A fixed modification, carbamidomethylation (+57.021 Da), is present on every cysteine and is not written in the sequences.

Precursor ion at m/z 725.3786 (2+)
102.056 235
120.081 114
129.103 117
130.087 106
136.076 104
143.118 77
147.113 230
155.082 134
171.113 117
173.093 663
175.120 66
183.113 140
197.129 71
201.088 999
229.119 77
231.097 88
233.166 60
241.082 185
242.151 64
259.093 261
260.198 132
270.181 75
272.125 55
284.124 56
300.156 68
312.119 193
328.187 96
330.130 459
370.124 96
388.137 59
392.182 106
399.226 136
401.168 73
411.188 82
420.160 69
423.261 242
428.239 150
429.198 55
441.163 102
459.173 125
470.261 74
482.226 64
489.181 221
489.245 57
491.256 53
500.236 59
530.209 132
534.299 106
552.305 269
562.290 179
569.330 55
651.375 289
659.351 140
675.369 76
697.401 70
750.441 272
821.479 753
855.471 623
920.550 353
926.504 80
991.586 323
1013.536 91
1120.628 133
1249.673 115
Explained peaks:
147.113  y1
260.198  y2
423.261  y3
552.305  y4
651.375  y5
750.441  y6
821.479  y7
920.550  y8
991.586  y9
1120.628  y10
1249.673  y11
201.088  b2
330.130  b3
459.173  b4
530.209  b5
129.103  y1-H2O
130.087  y1-NH3
534.299  y4-H2O
312.119  b3-H2O
441.163  b4-H2O
173.093  a2
143.118  int. AV-CO
171.113  int. AV
229.119  int. VE
231.097  int. EE-CO
241.082  int. EE-H2O
242.151  int. AVA
259.093  int. EE
270.181  int. VAV
300.156  int. EAV
328.187  int. VVE
370.124  int. EEE-H2O
388.137  int. EEE
392.182  int. VEY
399.226  int. AVVE
429.198  int. EEAV
102.056  E immonium
136.076  Y immonium
Best candidate: AEEEAVAVVEYIK [near certain, 99%]
PTMs: none; Elemental formula: C65H104N14O23; Bonds covered: 11 of 12; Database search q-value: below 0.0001; Protein's organism: Gibberella zeae

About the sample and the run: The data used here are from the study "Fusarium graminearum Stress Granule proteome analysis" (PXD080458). Sample source (organism): Fusarium graminearum. Conditions of this sample: extract: stress granule-enriched fraction. Protease: trypsin. Instrument for these spectra: Q Exactive.